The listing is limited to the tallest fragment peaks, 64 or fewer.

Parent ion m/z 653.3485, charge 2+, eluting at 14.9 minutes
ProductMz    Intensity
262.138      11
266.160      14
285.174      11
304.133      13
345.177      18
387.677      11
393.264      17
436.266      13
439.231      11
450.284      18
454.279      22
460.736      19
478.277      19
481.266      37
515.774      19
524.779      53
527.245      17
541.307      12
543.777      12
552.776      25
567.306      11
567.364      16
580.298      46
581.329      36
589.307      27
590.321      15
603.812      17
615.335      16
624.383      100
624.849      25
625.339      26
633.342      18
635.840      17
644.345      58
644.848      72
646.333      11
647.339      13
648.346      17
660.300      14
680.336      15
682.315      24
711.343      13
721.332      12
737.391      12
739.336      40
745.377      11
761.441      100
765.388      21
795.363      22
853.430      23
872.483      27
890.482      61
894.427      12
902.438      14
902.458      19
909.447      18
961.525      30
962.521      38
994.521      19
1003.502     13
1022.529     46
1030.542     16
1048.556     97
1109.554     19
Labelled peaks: nothing assigned
Possible identities: not identified
Measured neutral mass: 1304.682 Da

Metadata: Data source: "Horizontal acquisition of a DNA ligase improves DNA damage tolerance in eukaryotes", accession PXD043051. The biological material was derived from Adineta vaga. Recorded for this sample: material: whole animal soluble protein extract. Proteolysis was carried out with trypsin. Spectrometer: timsTOF Pro.